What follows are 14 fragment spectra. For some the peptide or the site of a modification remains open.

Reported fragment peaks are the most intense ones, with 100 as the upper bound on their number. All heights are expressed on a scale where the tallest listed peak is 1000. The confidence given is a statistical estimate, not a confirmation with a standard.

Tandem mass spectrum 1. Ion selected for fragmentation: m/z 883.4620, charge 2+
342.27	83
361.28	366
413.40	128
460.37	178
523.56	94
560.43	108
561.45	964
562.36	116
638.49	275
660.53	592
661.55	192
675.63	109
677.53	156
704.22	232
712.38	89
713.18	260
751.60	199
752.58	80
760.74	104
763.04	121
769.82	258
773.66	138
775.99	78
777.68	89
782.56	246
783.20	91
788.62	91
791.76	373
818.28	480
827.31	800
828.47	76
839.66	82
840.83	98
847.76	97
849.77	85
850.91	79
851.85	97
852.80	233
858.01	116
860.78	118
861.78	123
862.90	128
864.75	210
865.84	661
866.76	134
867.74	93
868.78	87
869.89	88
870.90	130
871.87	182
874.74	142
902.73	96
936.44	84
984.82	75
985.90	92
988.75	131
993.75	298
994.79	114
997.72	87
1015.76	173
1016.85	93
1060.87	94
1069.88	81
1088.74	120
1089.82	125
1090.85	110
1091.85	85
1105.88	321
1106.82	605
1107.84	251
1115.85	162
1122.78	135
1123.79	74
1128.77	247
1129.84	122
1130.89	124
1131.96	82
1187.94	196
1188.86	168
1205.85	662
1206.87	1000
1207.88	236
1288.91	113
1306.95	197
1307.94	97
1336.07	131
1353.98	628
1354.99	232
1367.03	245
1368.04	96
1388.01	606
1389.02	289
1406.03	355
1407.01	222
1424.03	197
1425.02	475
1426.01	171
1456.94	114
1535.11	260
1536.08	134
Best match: DLIAFTW[+31.9898]NIVTVEGR (high, 85%); or other (very low, 15%)
Intensity explained: 51% | Cleavages seen: 11 of 14 | Observed mass: 1764.909 Da
Matched peaks:
361.28  y3
413.40  b4
460.37  y4
560.43  b5
561.45  y5
562.36  y5+i
660.53  y6
713.18  y12²⁺
769.82  y13²⁺
773.66  y7
874.74  prec-H2O²⁺
993.75  b8
994.79  b8+i
1088.74  b9-H2O or y9-NH3
1089.82  b9-NH3
1105.88  y9
1106.82  b9
1107.84  b9+i
1187.94  b10-H2O
1205.85  b10
1206.87  y10
1207.88  y10+i
1288.91  b11-H2O
1306.95  b11
1307.94  b11+i
1353.98  y11
1354.99  y11+i
1388.01  b12-H2O
1389.02  b12-H2O+i
1406.03  b12
1425.02  y12
1426.01  y12+i
1535.11  b13
1536.08  b13+i

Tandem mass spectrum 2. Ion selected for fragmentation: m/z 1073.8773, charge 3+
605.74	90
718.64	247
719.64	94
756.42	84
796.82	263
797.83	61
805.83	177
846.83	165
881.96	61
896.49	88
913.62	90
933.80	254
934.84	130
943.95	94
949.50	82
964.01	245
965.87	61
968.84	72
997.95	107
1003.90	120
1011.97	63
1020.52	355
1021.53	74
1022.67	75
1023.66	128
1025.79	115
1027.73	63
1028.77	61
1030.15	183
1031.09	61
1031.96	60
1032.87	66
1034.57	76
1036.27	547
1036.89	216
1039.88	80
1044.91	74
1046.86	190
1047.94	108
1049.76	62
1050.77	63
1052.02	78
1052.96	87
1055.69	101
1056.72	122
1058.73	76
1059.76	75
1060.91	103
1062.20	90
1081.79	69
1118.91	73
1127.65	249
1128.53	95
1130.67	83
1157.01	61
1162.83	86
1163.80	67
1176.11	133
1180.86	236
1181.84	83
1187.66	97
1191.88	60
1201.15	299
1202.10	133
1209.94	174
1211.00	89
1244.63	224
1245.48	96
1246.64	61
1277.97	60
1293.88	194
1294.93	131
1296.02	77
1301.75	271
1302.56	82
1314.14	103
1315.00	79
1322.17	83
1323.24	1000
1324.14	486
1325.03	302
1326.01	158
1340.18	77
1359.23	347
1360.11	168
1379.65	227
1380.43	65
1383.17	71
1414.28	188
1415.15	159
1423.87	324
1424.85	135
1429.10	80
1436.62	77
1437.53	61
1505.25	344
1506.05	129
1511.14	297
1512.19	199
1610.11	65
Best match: LPYEDNSFDVITN[+0.9840]TVSVDYLSKPIDVFK (very low, 35%); or other (moderate, 65%)
Observed mass: 3218.610 Da
Matched peaks:
605.74  y10²⁺
718.64  y6
719.64  y6+i
805.83  y14²⁺
846.83  y7
913.62  y16²⁺
933.80  y8
934.84  y8+i
1020.52  y18²⁺
1046.86  y9
1047.94  y9+i
1081.79  b9
1162.83  b10-H2O
1180.86  b10
1181.84  b10+i
1191.88  y10-H2O
1209.94  y10
1211.00  y10+i
1293.88  b11
1294.93  b11+i
1359.23  y24²⁺
1414.28  b25²⁺
1423.87  y12 or y25²⁺
1505.25  y26²⁺
1511.14  y13
1512.19  y13+i
1610.11  y14

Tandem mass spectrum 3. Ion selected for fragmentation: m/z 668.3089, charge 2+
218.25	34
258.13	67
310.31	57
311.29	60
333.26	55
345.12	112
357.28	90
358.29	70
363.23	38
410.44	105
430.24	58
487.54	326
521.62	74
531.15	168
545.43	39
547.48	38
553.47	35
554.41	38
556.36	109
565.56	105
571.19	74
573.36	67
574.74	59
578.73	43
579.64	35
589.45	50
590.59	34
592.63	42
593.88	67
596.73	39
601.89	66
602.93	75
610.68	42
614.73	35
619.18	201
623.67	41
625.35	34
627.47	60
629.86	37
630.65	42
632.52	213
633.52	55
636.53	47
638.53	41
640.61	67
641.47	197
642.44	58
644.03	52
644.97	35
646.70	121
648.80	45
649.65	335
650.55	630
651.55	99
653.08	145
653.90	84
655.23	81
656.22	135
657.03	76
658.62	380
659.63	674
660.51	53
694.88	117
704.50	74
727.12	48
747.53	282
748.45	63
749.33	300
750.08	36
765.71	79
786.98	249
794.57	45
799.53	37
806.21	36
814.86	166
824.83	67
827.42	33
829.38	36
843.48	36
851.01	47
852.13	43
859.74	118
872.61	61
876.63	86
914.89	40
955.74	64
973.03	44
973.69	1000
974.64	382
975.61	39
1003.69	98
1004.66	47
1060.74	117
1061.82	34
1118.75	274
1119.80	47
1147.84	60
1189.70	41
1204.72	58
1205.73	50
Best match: MGSSPEN[+0.9840]SVIDAK (very high, 99%)
Intensity explained: 41% | Cleavages seen: 10 of 12 | Observed mass: 1334.603 Da
Matched peaks:
218.25  y2
333.26  y3
363.23  b4
487.54  y9²⁺
531.15  y10²⁺
545.43  y5
565.56  y11-H2O²⁺
589.45  b6
632.52  y6
633.52  y6+i
659.63  prec-H2O²⁺
704.50  b7
747.53  y7
748.45  y7+i
876.63  y8
955.74  y9-H2O
973.69  y9
974.64  y9+i
1003.69  b10
1004.66  b10+i
1060.74  y10
1061.82  y10+i
1118.75  b11
1119.80  b11+i
1189.70  b12
1204.72  y12
1205.73  y12+i

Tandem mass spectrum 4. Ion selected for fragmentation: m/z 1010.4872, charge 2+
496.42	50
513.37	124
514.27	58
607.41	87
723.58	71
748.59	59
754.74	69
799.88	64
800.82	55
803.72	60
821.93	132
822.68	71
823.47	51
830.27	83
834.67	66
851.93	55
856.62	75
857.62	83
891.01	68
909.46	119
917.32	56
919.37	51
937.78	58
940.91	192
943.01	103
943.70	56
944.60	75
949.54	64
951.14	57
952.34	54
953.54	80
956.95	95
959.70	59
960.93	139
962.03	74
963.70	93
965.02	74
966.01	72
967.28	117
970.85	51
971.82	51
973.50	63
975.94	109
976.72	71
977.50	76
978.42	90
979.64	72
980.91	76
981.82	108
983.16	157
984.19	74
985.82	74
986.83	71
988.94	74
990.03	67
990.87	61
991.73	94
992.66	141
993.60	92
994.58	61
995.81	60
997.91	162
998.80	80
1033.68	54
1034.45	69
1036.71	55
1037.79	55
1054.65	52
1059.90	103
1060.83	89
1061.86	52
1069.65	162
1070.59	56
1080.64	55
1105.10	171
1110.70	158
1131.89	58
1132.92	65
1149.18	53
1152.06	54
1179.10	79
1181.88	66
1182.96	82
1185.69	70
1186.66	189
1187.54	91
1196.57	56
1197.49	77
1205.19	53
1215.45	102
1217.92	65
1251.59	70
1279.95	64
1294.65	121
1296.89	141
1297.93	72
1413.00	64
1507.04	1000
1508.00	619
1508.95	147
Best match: ADLNVPLDAEFNITDDTR at M+1 (very high, 99%)
Intensity explained: 29% | Cleavages seen: 7 of 17 | Observed mass: 2018.960 Da (M+1 peak)
Matched peaks:
496.42  b5-NH3
513.37  b5
514.27  b5+i
607.41  y5
723.58  b7
834.67  y7
963.70  y8-H2O
981.82  y8
1110.70  y9
1181.88  y10
1185.69  b11
1296.89  y11
1297.93  y11+i
1413.00  b13
1507.04  y13
1508.00  y13+i

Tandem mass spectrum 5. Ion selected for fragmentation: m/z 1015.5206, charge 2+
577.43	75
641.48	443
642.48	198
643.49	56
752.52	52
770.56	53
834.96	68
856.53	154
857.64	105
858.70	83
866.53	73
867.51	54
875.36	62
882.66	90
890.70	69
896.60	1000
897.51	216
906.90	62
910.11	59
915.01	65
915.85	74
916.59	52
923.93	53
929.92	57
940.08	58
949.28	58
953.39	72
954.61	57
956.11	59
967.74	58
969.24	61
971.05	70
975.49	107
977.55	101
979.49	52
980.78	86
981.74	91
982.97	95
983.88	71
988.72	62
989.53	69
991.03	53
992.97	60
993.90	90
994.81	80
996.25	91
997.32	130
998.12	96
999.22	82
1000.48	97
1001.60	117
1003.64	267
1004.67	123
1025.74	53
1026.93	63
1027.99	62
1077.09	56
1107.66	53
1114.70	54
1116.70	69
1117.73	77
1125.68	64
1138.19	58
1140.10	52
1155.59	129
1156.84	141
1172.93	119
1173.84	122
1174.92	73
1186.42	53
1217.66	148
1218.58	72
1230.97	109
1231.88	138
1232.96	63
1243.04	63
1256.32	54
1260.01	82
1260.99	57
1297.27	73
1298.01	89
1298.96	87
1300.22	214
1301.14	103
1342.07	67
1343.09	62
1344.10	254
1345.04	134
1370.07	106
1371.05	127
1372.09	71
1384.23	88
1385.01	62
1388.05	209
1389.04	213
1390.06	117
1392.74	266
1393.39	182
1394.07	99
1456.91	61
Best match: AQLLQMLNLFSQPSYM[+15.9949]K at M+2 (moderate, 70%); or AQLLQMLN[+0.9840]LFSQPSYM[+15.9949]K at M+1 (very low, 20%)
Deamidation and a 13C precursor both add about 1 Da.
Observed mass: 2029.027 Da (M+2 peak)
Matched peaks for the leading candidate:
641.48  y5
642.48  y5+i
856.53  y7
857.64  y7+i
1003.64  y8
1004.67  y8+i
1025.74  b9
1116.70  y9
1172.93  b10
1230.97  y10
1260.01  b11
1260.99  b11+i
1344.10  y11
1345.04  y11+i
1370.07  b12-H2O
1371.05  b12-NH3
1372.09  b12-NH3+i
1388.05  b12
1389.04  b12+i

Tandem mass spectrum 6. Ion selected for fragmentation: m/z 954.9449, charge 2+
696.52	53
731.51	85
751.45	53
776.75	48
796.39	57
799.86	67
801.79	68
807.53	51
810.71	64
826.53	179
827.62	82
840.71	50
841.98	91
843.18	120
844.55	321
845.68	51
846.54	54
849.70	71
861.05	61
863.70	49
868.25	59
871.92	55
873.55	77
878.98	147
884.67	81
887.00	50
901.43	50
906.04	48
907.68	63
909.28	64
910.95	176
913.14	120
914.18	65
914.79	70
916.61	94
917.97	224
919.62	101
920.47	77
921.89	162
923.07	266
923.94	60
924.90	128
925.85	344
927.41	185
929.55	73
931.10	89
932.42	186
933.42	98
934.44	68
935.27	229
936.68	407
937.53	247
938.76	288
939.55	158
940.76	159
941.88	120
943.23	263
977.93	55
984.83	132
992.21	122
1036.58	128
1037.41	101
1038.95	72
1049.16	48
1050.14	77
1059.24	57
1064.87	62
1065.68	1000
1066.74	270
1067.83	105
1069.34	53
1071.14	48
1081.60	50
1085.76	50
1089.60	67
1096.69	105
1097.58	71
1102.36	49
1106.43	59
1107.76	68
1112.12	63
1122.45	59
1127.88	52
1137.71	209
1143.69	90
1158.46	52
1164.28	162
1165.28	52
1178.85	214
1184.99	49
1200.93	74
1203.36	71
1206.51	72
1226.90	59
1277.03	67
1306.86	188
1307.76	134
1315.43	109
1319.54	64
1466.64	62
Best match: ASDDTIQLPASTSADSSSR (low, 60%); or other (low, 40%)
Observed mass: 1907.875 Da
Matched peaks:
731.51  b7
826.53  b8-H2O
844.55  b8
845.68  b8+i
919.62  y18²⁺
1065.68  y11
1066.74  y11+i
1081.60  b11-H2O
1178.85  y12
1306.86  y13
1307.76  y13+i

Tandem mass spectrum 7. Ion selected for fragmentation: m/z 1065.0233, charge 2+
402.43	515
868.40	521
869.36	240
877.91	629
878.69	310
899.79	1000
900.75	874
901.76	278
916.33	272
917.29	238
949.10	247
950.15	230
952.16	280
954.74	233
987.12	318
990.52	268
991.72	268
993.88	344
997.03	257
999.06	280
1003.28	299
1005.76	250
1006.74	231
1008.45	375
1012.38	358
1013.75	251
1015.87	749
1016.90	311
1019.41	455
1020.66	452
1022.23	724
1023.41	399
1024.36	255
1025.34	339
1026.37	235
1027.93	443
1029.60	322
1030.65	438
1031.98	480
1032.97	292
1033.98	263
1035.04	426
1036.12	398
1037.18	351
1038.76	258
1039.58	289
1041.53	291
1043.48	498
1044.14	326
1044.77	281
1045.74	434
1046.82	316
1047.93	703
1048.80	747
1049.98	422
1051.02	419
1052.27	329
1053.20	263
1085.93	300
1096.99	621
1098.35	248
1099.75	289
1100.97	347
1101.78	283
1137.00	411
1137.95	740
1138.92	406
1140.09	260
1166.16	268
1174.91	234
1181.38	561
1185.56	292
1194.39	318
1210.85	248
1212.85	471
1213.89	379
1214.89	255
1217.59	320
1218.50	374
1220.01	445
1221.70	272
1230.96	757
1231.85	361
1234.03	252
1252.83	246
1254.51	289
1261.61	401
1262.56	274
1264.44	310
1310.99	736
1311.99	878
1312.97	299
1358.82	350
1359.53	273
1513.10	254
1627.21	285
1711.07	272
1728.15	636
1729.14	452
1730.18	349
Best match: not identified
Observed mass: 2128.032 Da

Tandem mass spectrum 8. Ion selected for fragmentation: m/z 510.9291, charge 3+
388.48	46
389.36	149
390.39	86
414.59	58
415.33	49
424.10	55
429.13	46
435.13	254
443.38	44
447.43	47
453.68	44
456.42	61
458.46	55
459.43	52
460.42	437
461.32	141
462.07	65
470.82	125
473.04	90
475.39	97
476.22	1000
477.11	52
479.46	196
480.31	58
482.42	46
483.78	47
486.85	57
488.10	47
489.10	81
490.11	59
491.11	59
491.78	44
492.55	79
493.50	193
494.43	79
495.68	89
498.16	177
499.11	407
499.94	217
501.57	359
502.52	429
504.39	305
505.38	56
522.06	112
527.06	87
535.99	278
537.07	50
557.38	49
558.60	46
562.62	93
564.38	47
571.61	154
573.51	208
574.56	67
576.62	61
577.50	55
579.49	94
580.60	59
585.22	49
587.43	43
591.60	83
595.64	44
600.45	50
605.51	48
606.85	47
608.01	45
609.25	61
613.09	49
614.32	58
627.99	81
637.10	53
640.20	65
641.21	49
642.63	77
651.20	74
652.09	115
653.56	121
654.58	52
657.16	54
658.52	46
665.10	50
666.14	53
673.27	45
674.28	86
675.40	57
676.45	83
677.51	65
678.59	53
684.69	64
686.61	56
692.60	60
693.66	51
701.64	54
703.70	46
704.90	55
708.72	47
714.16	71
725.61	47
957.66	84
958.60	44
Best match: FSVHDQDQIAITR at M+1 (very high, 99%)
Intensity explained: 20% | Cleavages seen: 5 of 12 | Observed mass: 1529.765 Da (M+1 peak)
Matched peaks:
389.36  y3
460.42  y4
461.32  y4+i
473.04  y8²⁺
479.46  b8²⁺
527.06  b9-H2O²⁺
535.99  b9²⁺
571.61  b10²⁺
573.51  y5
574.56  y5+i
627.99  b11²⁺
957.66  b8
958.60  b8+i

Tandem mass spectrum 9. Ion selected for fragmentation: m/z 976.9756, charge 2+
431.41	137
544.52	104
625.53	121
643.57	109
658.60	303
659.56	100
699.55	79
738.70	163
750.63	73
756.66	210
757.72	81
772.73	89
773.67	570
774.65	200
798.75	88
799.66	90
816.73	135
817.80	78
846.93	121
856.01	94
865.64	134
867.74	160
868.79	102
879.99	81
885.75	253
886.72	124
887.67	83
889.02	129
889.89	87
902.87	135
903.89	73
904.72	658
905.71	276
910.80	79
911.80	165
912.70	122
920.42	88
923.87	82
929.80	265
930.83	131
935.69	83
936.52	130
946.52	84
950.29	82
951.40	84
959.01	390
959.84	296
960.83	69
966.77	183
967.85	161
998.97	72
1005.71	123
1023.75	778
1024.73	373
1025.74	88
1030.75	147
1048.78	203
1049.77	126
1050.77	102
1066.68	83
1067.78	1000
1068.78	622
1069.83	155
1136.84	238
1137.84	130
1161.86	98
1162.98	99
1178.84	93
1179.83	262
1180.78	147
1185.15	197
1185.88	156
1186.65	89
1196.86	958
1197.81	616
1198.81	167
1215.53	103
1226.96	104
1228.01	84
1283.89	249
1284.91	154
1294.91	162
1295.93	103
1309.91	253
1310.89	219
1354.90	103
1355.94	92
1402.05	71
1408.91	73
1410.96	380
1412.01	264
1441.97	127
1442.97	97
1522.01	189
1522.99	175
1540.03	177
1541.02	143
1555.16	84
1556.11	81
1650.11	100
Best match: IEGLETLEYMDNLQQR at M+1 (very high, 99%)
Intensity explained: 53% | Cleavages seen: 12 of 15 | Observed mass: 1951.937 Da (M+1 peak)
Matched peaks:
431.41  y3
544.52  y4
625.53  b6-H2O
643.57  b6
658.60  y5
659.56  y5+i
738.70  b7-H2O
756.66  b7
757.72  b7+i
773.67  y6
774.65  y6+i
867.74  b8-H2O
868.79  b8-H2O+i
885.75  b8
904.72  y7
905.71  y7+i
920.42  y15²⁺
1030.75  b9-H2O
1048.78  b9
1067.78  y8
1068.78  y8+i
1161.86  b10-H2O
1179.83  b10
1180.78  b10+i
1196.86  y9
1197.81  y9+i
1294.91  b11
1295.93  b11+i
1309.91  y10
1310.89  y10+i
1408.91  b12
1410.96  y11
1412.01  y11+i
1522.01  b13
1540.03  y12
1541.02  y12+i
1650.11  b14

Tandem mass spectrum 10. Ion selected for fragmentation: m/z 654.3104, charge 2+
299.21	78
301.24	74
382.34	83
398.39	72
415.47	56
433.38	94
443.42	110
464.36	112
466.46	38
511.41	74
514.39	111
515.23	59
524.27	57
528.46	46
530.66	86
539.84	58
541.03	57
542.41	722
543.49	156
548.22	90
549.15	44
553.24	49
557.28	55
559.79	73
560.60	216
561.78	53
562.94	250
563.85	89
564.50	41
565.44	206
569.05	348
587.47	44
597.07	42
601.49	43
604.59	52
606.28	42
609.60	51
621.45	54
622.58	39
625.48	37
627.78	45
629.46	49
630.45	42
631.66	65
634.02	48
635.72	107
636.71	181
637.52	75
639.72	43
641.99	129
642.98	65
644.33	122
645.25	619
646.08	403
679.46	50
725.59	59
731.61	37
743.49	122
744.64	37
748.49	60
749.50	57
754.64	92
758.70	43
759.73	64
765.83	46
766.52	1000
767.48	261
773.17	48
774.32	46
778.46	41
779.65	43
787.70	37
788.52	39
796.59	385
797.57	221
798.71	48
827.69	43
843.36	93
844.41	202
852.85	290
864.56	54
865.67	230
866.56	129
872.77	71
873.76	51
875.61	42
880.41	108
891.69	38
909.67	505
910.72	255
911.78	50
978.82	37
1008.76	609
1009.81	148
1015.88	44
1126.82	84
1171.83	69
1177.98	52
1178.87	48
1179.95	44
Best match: AEEIVSNTPNAY (very high, 99%)
Intensity explained: 35% | Cleavages seen: 6 of 11 | Observed mass: 1306.606 Da
Matched peaks:
443.42  b4
464.36  y4
514.39  a5
542.41  b5
543.49  b5+i
565.44  y5
601.49  a6
629.46  b6
645.25  prec-H2O²⁺
679.46  y6
743.49  b7
744.64  b7+i
748.49  y7-H2O
766.52  y7
767.48  y7+i
844.41  b8
865.67  y8
866.56  y8+i
1126.82  b11

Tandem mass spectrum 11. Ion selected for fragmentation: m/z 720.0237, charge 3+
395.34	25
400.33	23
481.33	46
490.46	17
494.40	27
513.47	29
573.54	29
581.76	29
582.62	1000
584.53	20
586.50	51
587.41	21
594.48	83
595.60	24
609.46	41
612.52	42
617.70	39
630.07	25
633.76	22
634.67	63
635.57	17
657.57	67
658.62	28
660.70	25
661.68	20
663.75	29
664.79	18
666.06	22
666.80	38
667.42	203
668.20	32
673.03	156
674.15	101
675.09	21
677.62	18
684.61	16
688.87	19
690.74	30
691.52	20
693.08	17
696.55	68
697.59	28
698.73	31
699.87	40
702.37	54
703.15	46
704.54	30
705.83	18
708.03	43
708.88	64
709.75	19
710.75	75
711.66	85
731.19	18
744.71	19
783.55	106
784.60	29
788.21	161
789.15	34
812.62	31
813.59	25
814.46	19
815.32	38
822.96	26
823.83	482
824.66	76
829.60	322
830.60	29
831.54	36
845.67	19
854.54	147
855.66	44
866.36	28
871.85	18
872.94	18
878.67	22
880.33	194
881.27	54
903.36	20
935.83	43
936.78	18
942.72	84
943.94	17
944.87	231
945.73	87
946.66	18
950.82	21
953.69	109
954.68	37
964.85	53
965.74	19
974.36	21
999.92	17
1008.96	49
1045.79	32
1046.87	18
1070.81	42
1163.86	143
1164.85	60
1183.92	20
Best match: AAQEIADIIN[+0.9840]GHINPSKDNH (low, 55%); or AAQEIADIINGHINPSKDN[+0.9840]H (very low, 20%); or other (very low, 25%)
The site of the modification is ambiguous.
Observed mass: 2157.049 Da
Matched peaks for the leading candidate:
400.33  b4
673.03  y18³⁺
788.21  y14²⁺
823.83  y15²⁺ or b16²⁺
880.33  y16²⁺
944.87  b18²⁺ or y17²⁺

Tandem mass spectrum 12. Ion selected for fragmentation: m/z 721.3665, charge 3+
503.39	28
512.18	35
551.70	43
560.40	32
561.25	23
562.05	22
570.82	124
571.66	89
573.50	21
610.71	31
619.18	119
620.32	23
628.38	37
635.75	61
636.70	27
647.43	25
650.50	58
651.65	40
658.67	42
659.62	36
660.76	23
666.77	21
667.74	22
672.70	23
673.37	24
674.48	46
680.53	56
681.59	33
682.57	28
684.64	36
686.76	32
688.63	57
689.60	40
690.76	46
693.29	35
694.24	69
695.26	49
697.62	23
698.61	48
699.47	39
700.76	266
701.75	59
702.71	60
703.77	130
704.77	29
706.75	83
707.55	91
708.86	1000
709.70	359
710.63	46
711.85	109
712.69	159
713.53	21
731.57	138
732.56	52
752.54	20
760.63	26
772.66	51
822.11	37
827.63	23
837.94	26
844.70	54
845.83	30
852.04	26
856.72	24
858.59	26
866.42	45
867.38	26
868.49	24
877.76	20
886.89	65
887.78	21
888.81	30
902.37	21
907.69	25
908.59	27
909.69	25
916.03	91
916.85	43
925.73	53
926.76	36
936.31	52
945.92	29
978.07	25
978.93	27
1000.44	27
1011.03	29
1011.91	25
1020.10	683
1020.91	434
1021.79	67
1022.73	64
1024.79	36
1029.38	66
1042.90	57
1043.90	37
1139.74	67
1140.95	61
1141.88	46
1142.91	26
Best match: GLGLEHM[+15.9949]NGPPPTIGTNANVR at M+1 (very high, 98%)
Intensity explained: 7% | Cleavages seen: 6 of 20 | Observed mass: 2161.078 Da (M+1 peak)
Matched peaks:
573.50  y5
619.18  y12²⁺
674.48  y6
731.57  y7
732.56  y7+i
844.70  y8
845.83  y8+i
1139.74  y11

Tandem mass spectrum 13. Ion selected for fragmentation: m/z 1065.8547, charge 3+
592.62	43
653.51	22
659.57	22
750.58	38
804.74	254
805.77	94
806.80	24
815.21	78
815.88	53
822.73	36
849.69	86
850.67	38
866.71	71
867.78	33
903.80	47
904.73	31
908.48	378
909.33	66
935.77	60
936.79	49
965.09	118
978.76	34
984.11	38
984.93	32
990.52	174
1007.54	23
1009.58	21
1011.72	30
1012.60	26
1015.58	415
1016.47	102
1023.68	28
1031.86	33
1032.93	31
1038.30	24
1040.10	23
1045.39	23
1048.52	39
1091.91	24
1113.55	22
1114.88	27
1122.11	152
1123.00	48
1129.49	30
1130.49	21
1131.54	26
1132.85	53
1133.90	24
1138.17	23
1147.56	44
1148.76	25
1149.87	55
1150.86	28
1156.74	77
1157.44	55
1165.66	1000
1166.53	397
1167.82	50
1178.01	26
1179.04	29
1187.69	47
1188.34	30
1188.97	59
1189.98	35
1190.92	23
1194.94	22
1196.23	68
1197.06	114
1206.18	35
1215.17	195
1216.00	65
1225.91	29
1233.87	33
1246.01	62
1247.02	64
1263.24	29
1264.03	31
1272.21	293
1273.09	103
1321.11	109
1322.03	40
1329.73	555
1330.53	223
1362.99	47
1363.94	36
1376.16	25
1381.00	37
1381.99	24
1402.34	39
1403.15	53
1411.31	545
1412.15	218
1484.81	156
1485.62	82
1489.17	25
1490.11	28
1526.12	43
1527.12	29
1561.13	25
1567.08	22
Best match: AGVFYDNVSNVTIWGN[+0.9840]HSTTQVPDFLNAK (low, 60%); or AGVFYDNVSNVTIWGNHSTTQ[+0.9840]VPDFLNAK (very low, 25%)
The site of the modification is ambiguous.
Observed mass: 3194.542 Da
Matched peaks for the leading candidate:
592.62  y5
653.51  b6
804.74  y7
805.77  y7+i
849.69  b8-NH3
850.67  b8-NH3+i
866.71  b8
867.78  b8+i
903.80  y8
904.73  y8+i
908.48  y16²⁺
965.09  y17²⁺
990.52  y26³⁺
1015.58  y18²⁺
1031.86  y9
1122.11  y20²⁺
1132.85  y10
1133.90  y10+i
1165.66  y21²⁺
1197.06  b22²⁺
1215.17  y22²⁺
1233.87  y11
1272.21  y23²⁺
1321.11  y12 or y24-H2O²⁺
1329.73  y24²⁺
1381.00  b13
1381.99  b13+i
1411.31  y25²⁺
1484.81  y26²⁺
1567.08  b14

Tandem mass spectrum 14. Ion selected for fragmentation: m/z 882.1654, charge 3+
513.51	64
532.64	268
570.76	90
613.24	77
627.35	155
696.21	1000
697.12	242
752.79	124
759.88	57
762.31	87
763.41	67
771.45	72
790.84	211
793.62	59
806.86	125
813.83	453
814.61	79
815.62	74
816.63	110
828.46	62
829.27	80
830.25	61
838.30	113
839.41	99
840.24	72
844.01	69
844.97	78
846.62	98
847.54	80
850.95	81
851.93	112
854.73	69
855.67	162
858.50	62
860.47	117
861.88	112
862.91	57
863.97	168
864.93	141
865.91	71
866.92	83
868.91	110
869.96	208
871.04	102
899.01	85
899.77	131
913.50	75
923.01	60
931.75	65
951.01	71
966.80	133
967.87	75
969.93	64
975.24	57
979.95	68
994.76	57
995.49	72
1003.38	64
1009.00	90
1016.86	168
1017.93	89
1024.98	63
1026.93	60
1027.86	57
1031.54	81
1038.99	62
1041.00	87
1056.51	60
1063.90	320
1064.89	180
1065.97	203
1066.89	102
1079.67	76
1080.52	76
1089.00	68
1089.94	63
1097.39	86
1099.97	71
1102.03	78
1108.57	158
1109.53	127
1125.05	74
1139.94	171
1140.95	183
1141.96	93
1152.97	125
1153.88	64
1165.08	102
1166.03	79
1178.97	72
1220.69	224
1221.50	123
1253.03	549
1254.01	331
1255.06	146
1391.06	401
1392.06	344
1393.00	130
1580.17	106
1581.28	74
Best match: KSGGLLGGIVSGLLPDDPPELNPVLGK at M+2 (high, 85%); or other (very low, 15%)
Intensity explained: 42% | Cleavages seen: 10 of 26 | Observed mass: 2643.474 Da (M+2 peak)
Matched peaks:
513.51  y5
532.64  y10²⁺
570.76  b13²⁺
627.35  b14²⁺
696.21  y13²⁺
752.79  y14²⁺
790.84  b17²⁺
869.96  y8
871.04  y8+i
966.80  y9
967.87  y9+i
969.93  b11
1009.00  b21²⁺
1026.93  b12
1063.90  y10
1064.89  y10+i
1065.97  b22²⁺
1139.94  b13
1178.97  y11
1253.03  b14
1254.01  b14+i
1391.06  y13
1392.06  y13+i
1580.17  b17
1581.28  b17+i

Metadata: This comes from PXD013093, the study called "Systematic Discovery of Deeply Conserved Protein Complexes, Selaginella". Sample source (organism): Selaginella moellendorffii. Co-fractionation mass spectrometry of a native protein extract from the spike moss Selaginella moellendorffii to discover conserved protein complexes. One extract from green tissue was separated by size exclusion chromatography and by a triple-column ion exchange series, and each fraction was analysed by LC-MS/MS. Native extract in Tris/NaCl/NP40 buffer; SEC or triple-column ion exchange (PolyWax, PolyWax, PolyCAT) HPLC fractionation; SP3 or ultrafiltration buffer exchange, reduction/alkylation, trypsin digest, C18 desalting; 75 min data-dependent LC-MS/MS on Orbitrap Fusion/Lumos. Protein cleavage by trypsin. Instrument = Orbitrap Fusion Lumos. Low-resolution MS/MS; allow 0.5 m/z on fragment masses.